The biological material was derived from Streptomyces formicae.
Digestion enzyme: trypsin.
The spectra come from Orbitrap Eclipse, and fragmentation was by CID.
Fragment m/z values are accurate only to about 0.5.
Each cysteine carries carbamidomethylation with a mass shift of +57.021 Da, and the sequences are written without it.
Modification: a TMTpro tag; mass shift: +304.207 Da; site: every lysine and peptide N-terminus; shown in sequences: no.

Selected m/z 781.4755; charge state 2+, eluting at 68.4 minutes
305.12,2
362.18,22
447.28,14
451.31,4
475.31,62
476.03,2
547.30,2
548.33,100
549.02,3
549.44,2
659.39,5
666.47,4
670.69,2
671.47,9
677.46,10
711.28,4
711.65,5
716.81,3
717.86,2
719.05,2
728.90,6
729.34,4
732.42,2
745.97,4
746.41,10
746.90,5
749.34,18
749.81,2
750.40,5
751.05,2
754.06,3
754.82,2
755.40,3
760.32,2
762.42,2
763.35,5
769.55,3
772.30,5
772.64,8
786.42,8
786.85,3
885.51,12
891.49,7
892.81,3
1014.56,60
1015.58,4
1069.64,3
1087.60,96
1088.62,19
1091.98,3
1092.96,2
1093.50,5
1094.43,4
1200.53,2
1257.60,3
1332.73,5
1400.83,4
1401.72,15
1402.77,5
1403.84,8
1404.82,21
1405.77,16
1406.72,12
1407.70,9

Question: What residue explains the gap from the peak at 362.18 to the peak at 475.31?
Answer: That is a gap of 113.13, so it matches leucine or isoleucine (L/I) (residue mass 113.08).

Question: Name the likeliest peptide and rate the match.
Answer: GIPVDVEPK [99%]

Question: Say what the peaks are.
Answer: b1 362.18, a2 447.28, y1 451.31, b2 475.31, y2 548.33, y3-18 659.39, b4 671.47, y3 677.46, precursor-18^2 772.64, b5 786.42, b6 885.51, y5 891.49, b7 1014.56, b7 M+1 1015.58, y7-18 1069.64, y7 1087.60, y7 M+1 1088.62